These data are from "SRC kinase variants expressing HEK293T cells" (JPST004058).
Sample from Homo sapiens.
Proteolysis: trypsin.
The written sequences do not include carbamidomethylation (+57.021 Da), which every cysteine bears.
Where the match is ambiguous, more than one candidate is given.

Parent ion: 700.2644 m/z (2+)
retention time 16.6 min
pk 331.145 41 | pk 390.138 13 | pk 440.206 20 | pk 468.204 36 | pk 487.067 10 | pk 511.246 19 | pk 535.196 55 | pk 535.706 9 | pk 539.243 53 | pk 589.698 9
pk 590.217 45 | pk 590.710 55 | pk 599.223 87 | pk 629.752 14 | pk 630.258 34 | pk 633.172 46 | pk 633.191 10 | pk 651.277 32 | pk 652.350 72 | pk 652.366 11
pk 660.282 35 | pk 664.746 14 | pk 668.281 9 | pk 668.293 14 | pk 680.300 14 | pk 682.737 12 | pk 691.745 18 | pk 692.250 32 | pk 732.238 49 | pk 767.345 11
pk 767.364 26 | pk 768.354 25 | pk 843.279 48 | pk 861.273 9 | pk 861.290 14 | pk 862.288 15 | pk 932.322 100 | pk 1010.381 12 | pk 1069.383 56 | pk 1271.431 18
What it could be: {"AMQHAEVY(ph)Y(ph)K": "99%"}
Elemental formula: C56H84N14O22P2S | Mass error: +4.4 ppm | Explained intensity: 71% | Cleavages seen: 8 of 9 | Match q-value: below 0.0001 | From protein: Protein PBDC1 (PBDC1, Q9BVG4) | Species: Homo sapiens | Measured neutral mass: 1398.514 Da | Order not fixed by the main ion series: Y9-K10
Peak labels:
- b3, 331.145
- y2, 390.138
- a4, 440.206
- b4, 468.204
- internal Y(ph)Y(ph), 487.067
- a5, 511.246
- y7(2+), 535.196
- b5, 539.243
- y8-H2O(2+), 590.217
- y8-NH3(2+), 590.710
- y8(2+), 599.223
- y3, 633.172
- parent-H3PO4(2+), 651.277
- y9(2+), 664.746
- b6, 668.281
- parent-NH3(2+), 691.745
- y4, 732.238
- b7, 767.345
- y5-H2O, 843.279
- y5, 861.290
- y5 M+1, 862.288
- y6, 932.322
- b8, 1010.381
- y7, 1069.383